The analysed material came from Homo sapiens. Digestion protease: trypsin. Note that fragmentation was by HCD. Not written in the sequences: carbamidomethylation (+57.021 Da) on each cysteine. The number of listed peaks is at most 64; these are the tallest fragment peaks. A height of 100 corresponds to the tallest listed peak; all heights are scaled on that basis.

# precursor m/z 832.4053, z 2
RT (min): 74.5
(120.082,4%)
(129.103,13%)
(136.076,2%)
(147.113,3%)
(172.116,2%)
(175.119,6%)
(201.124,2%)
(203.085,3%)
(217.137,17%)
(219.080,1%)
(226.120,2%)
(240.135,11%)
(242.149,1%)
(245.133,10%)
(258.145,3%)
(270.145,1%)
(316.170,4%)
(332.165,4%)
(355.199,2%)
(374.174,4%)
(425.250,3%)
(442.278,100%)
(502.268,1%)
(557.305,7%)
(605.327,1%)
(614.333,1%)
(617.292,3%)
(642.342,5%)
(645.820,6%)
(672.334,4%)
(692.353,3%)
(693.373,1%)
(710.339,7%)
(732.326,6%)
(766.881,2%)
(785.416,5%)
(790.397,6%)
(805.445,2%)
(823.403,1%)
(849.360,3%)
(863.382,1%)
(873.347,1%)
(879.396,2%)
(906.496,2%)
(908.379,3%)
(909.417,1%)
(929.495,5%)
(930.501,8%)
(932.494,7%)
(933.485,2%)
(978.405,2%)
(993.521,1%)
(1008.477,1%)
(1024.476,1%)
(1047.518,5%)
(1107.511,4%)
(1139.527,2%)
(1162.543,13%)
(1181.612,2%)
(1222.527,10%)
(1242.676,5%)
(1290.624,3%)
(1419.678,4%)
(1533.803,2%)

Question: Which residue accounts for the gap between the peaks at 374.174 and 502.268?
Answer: The spacing of 128.094 matches lysine (K), whose residue mass is 128.095.

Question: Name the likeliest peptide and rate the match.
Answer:
- MLEKDDFLDDPGLR 99%

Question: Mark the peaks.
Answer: 175.119 y1, 442.278 y4, 557.305 y5, 672.334 y6, 785.416 y7, 932.494 y8, 1047.518 y9, 1162.543 y10, 1290.624 y11, 645.820 y11^2, 1419.678 y12, 710.339 y12^2, 766.881 y13^2, 245.133 b2, 374.174 b3, 502.268 b4, 617.292 b5, 732.326 b6, 879.396 b7, 1107.511 b9, 1222.527 b10, 425.250 y4-NH3, 217.137 a2, 823.403 p-H2O^2, 240.135 int EK-H2O, 258.145 int EK, 120.082 immonium F

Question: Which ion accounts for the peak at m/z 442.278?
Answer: That peak, m/z 442.278, is y4: the last 4 residues (PGLR), charge 1+.

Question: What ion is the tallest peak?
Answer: The peak at m/z 442.278 comes from y4, that is, the last 4 residues (PGLR), charge 1+.

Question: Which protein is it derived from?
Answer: DNA-directed RNA polymerase III subunit RPC4 (POLR3D, P05423), residues 157 to 170.

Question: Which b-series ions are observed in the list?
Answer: b2, b3, b4, b5, b6, b7, b9 and b10.